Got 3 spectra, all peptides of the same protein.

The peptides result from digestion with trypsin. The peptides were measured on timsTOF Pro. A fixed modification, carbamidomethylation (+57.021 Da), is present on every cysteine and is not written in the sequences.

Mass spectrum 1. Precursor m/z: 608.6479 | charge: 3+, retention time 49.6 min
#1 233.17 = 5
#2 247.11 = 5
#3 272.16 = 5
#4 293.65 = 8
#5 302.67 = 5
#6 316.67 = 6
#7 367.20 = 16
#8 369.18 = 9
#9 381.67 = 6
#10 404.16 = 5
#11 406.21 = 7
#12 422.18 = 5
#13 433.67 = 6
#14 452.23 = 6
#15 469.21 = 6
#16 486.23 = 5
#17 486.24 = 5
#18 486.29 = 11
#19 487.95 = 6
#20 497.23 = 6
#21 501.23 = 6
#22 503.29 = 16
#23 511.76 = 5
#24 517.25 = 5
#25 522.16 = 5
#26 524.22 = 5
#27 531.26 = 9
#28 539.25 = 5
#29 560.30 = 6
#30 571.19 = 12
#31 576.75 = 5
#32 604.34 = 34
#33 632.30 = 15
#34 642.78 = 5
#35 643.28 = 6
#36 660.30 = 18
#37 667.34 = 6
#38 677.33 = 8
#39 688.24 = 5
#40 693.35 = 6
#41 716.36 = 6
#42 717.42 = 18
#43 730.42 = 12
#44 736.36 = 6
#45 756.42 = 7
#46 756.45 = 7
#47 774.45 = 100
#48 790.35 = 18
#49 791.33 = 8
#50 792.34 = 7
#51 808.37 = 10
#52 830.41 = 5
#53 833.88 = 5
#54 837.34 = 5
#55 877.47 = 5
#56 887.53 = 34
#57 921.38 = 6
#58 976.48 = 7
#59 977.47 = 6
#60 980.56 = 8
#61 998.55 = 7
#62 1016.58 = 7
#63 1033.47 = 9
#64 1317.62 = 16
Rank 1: QKQEYMELGLTQTVR
Assignment confidence: 99%
Peak assignments: 503.29 (y4), 604.34 (y5), 302.67 (y5 2+), 717.42 (y6), 774.45 (y7), 887.53 (y8), 1016.58 (y9), 677.33 (b5), 808.37 (b6), 469.21 (b7 2+), 756.45 (y7-H2O), 998.55 (y9-H2O), 497.23 (b4-NH3), 660.30 (b5-NH3), 790.35 (b6-H2O), 791.33 (b6-NH3), 1033.47 (b8-NH3), 716.36 (b12-H2O 2+)

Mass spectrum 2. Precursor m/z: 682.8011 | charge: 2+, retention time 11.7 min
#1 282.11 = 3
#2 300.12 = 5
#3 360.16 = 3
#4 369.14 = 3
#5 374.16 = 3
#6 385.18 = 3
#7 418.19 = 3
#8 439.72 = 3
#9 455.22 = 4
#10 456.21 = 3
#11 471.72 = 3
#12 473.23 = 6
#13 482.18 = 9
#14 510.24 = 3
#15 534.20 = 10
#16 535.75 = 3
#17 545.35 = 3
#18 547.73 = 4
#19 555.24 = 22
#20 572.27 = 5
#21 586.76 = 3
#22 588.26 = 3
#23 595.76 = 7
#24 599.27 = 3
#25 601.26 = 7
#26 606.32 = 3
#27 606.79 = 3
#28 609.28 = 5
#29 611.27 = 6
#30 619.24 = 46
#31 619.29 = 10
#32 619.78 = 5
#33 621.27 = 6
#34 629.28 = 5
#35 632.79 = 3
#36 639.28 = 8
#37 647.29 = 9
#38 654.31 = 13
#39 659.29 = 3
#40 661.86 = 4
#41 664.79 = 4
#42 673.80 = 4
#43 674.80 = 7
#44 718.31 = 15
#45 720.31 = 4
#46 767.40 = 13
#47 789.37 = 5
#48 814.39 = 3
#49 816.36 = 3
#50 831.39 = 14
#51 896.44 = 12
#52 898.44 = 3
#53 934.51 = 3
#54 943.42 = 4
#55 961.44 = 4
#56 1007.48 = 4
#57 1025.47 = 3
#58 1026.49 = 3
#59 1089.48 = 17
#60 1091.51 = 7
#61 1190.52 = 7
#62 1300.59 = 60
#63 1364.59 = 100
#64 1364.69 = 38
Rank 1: SSTEELVHCM[+15.9949]R
Assignment confidence: 99%
Peak assignments: 482.18 (y3), 619.24 (y4), 718.31 (y5), 831.39 (y6), 1089.48 (y8), 1190.52 (y9), 595.76 (y9 2+), 639.28 (y10 2+), 534.20 (b5), 647.29 (b6), 418.19 (y3-CH4SO), 555.24 (y4-CH4SO), 654.31 (y5-CH4SO), 767.40 (y6-CH4SO), 896.44 (y7-CH4SO), 943.42 (y7-NH3), 471.72 (y7-H2O 2+), 586.76 (y9-H2O 2+), 629.28 (b6-H2O), 619.29 (a6), 673.80 (precursor-H2O 2+), 1364.59 (precursor), 473.23 (int. TEEL)

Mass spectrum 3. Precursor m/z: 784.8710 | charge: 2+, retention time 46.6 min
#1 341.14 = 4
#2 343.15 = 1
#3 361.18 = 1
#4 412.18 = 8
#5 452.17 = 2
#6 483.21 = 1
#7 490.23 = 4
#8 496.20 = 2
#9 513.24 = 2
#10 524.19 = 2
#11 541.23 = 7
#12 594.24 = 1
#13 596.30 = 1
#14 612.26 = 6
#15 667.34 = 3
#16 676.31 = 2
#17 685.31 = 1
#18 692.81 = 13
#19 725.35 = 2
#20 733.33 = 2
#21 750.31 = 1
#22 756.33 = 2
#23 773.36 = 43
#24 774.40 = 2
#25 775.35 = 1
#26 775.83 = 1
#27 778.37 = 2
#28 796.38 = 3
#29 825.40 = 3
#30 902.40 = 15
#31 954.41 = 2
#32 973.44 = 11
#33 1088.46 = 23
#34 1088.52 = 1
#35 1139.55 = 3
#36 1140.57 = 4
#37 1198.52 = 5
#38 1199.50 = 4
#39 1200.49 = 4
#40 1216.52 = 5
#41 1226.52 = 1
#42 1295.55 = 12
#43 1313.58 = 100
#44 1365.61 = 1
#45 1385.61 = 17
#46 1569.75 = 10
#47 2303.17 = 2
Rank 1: LAAPQDAEPWEGER
Assignment confidence: 99%
Peak assignments: 361.18 (y3), 490.23 (y4), 676.31 (y5), 773.36 (y6), 902.40 (y7), 973.44 (y8), 1088.46 (y9), 1216.52 (y10), 1313.58 (y11), 692.81 (y12 2+), 596.30 (b6), 667.34 (b7), 796.38 (b8), 756.33 (y6-NH3), 1198.52 (y10-H2O), 1199.50 (y10-NH3), 1295.55 (y11-H2O), 778.37 (b8-H2O), 341.14 (int. PQD), 412.18 (int. APQD), 541.23 (int. PQDAE), 1200.49 (y10-NH3 M+1)

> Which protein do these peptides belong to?
Carboxylic ester hydrolase (ces3, A0A8C9ZGY3, Sander lucioperca).

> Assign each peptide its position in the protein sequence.
LAAPQDAEPWEGER (69-82), SSTEELVHCMR (278-288), QKQEYMELGLTQTVR (513-527).

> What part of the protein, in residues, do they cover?
40 of the 561 residues, or 7%.